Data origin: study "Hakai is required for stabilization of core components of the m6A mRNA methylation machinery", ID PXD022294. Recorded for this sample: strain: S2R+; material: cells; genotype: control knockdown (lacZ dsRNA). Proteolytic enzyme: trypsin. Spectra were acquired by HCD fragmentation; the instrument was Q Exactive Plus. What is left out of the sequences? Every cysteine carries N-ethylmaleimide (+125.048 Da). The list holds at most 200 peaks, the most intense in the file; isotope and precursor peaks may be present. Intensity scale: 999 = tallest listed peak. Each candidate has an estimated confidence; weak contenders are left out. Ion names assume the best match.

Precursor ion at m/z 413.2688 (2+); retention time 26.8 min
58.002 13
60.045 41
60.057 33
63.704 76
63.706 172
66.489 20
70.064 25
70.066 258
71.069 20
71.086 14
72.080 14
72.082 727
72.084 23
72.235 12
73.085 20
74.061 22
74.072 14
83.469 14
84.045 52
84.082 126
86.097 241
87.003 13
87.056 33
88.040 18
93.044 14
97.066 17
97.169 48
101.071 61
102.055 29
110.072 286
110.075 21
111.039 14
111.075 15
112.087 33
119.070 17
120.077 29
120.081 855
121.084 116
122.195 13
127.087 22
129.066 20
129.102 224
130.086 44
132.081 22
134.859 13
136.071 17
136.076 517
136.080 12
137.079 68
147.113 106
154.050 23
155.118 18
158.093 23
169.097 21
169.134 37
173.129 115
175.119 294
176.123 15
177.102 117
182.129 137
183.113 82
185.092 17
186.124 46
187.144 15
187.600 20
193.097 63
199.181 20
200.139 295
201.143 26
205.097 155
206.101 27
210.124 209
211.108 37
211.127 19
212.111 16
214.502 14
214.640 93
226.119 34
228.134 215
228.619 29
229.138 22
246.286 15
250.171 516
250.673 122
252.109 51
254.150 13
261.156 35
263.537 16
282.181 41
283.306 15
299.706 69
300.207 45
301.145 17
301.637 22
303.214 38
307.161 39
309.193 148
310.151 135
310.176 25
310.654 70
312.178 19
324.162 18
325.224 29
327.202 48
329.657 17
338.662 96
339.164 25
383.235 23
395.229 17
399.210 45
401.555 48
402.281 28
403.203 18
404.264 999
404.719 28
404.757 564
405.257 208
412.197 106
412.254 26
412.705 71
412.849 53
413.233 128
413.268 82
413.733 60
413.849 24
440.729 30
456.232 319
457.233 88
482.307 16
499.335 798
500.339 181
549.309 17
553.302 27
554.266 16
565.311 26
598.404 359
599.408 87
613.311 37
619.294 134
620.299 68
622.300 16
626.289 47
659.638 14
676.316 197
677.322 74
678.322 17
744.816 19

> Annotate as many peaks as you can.
m/z 175.119: y_1 +R
m/z 303.214: y_2 +K
m/z 402.281: y_3 +V
m/z 499.335: y_4 +P
m/z 250.171: y_4^2+
m/z 598.404: y_5 +V
m/z 299.706: y_5^2+
m/z 228.134: b_2 +QV
m/z 327.202: b_3 +V
m/z 158.093: y_1-17
m/z 482.307: y_4-17
m/z 210.124: b_2-18
m/z 211.108: b_2-17
m/z 309.193: b_3-18
m/z 310.176: b_3-17
m/z 101.071: a_1
m/z 200.139: a_2
m/z 404.264: precursor-18^2+
m/z 404.757: precursor-17^2+
m/z 413.268: precursor^2+
m/z 325.224: internal PVK
m/z 70.066: P immonium
m/z 72.082: V immonium
m/z 84.045: Q-17 immonium
m/z 84.082: K-17 immonium
m/z 112.087: R-17 immonium
m/z 71.069: P immonium isotope
m/z 73.085: V immonium isotope
m/z 176.123: y_1 isotope
m/z 201.143: a_2 isotope
m/z 211.127: b_2-18 isotope
m/z 229.138: b_2 isotope
m/z 250.673: y_4^2+ isotope
m/z 300.207: y_5^2+ isotope
m/z 405.257: precursor-17^2+ isotope
m/z 500.339: y_4 isotope
m/z 599.408: y_5 isotope

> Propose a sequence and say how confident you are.
QVVPVKR
Posterior probability: 0.98
Further peaks fit a co-eluting peptide: FGYGSHR, charge 2, m/z 412.20; its peaks: b_2 205.097, y_2 312.178, y_3 399.210, y_4 456.232, y_5 619.294, y_6 676.316